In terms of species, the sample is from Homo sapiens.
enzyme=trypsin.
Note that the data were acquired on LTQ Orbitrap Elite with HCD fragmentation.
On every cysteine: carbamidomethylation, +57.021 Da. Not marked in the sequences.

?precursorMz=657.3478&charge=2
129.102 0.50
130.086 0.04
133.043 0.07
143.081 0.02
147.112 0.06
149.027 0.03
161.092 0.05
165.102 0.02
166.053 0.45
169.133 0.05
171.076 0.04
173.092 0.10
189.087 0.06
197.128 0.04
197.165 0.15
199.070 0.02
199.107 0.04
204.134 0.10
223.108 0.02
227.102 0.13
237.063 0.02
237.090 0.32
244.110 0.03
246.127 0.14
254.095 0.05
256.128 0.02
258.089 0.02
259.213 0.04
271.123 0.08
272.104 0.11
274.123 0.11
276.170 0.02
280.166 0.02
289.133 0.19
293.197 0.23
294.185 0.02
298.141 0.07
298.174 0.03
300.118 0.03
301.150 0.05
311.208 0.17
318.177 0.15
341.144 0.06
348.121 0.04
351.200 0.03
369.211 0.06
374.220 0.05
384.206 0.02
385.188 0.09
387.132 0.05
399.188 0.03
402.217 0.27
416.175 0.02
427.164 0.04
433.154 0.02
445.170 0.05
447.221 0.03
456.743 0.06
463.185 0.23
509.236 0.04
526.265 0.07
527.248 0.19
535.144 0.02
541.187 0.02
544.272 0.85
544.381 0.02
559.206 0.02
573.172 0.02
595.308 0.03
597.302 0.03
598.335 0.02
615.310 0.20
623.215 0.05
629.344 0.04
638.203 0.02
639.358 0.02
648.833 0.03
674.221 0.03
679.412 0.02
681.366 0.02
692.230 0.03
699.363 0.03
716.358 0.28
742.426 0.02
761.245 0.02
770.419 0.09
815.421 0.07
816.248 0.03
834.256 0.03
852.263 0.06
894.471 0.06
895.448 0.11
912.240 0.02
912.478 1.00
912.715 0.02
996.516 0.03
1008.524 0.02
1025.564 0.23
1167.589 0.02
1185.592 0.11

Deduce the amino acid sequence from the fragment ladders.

For precursor m/z 657.3478 and charge 2+: neutral mass 1312.681 Da.

The y ladder begins at 19.018 (water plus a proton) and is read from the C-terminus:
y1 147.112: +128.094 = K
y2 204.134: +57.022 = G
y3 318.177: +114.043 = N
y4 447.221: +129.044 = E
y5 544.272: +97.051 = P
y6 615.310: +71.038 = A
y7 716.358: +101.048 = T
y8 815.421: +99.063 = V
y9 912.478: +97.057 = P
y10 1025.564: +113.086 = L/I
y11 1185.592: +160.028 = C(+57.02)
Last y ion to MH+: 128.10 = K

The b ladder begins at 1.007 (a proton) and is read from the N-terminus:
b2 289.133: +288.126 = a gap that fits C(+57.02) + K (order open)
b3 402.217: +113.084 = L/I
b5 598.335: +196.118 = a gap that fits P + V (order open)
b7 770.419: +172.084 = a gap that fits A + T (order open)
b9 996.516: +226.097 = a gap that fits E + P (order open)
b11 1167.589: +171.073 = a gap that fits G + N (order open)
Remainder from the last b ion to MH+ minus water: 128.09 = K

The match is the peptide KCLPVTAPENGK. Its calculated mass is 1312.681 Da. Telling L from I takes more than these masses.

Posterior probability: 0.99
Assignments: 129.102 -> y1-H2O | 130.086 -> y1-NH3 | 133.043 -> immonium C(cam) | 147.112 -> y1 | 169.133 -> internal-PV-CO | 173.092 -> internal-TA | 197.128 -> internal-PV | 199.107 -> internal-PE-CO | 204.134 -> y2 | 227.102 -> internal-PE | 246.127 -> internal-CL-CO | 271.123 -> b2-H2O | 272.104 -> b2-NH3 | 274.123 -> internal-CL | 280.166 -> internal-PVT-H2O | 289.133 -> b2 | 298.141 -> internal-APE | 298.174 -> internal-PVT | 301.150 -> y3-NH3 | 318.177 -> y3 | 341.144 -> internal-PEN | 369.211 -> internal-PVTA | 374.220 -> a3 | 384.206 -> b3-H2O | 385.188 -> b3-NH3 | 399.188 -> internal-TAPE | 402.217 -> b3 | 447.221 -> y4 | 456.743 -> y9(2+) | 526.265 -> y5-H2O | 527.248 -> y5-NH3 | 544.272 -> y5 | 595.308 -> internal-PVTAPE | 597.302 -> y6-H2O | 598.335 -> b5 | 615.310 -> y6 | 648.833 -> parent-NH3(2+) | 716.358 -> y7 | 742.426 -> a7 | 770.419 -> b7 | 815.421 -> y8 | 894.471 -> y9-H2O | 895.448 -> y9-NH3 | 912.478 -> y9 | 996.516 -> b9 | 1025.564 -> y10 | 1167.589 -> b11 | 1185.592 -> y11